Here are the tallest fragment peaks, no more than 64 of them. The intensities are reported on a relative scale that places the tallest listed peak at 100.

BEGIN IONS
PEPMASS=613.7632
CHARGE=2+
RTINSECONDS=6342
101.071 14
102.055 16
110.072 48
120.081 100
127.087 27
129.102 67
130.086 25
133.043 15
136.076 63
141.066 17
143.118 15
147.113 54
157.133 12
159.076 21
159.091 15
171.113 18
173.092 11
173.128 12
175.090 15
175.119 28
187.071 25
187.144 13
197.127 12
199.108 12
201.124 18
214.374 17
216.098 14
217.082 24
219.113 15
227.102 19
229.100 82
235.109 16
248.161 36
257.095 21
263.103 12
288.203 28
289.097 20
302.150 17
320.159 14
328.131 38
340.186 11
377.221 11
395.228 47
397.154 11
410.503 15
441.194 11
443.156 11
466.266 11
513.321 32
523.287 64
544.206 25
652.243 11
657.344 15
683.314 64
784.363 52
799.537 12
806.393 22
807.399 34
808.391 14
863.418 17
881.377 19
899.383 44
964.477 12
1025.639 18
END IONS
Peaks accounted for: 147.11 (y1), 248.16 (y2), 395.23 (y3), 466.27 (y4), 523.29 (y5), 683.31 (y6), 784.36 (y7), 899.38 (y8), 257.10 (b2), 328.13 (b3), 443.16 (b4), 544.21 (b5), 129.10 (y1-18), 130.09 (y1-17), 377.22 (y3-18), 881.38 (y8-18), 441.19 (y8-18^2), 229.10 (a2), 159.08 (AD-28 internal), 187.07 (AD internal), 217.08 (DT internal), 219.11 (AF internal), 289.10 (C(cam)GA internal), 302.15 (AFT-18 internal), 320.16 (AFT internal), 120.08 (imm(F)), 133.04 (imm(C(cam)))
Top candidate: C(pyrocam)LADTC(cam)GAFTK (moderate, 75%)
Observed mass: 1225.512 Da

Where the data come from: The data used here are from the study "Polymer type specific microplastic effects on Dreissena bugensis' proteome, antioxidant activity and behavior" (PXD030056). Material from Dreissena rostriformis bugensis was analysed. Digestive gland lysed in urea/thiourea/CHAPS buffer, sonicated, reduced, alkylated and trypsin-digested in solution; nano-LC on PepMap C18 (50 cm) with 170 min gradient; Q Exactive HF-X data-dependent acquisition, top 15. Recorded for this sample: material: digestive gland. Peptides were produced with trypsin as the protease. Note that the instrument was Q Exactive HF-X.